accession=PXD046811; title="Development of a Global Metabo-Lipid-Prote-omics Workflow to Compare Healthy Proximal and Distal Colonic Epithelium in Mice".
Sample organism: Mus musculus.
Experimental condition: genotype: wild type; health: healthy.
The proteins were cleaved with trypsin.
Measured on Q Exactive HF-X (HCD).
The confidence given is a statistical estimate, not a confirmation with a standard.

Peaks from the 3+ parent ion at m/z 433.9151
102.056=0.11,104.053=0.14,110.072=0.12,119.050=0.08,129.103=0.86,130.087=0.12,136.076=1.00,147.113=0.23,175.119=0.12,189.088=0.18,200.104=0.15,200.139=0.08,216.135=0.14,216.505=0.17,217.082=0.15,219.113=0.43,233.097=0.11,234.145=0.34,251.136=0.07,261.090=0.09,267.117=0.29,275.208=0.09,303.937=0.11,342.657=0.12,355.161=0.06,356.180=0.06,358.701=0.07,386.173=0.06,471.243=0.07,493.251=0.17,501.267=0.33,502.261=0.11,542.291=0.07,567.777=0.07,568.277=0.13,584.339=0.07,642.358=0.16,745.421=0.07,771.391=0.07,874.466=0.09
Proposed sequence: KNILDSKPAAN[+0.9840]K, 0.50 / none of these, 0.50
Assignments:
129.10	y1-18
501.27	y5
147.11	y1
130.09	y1-17
251.14	y5^2
358.70	y7^2
584.34	b5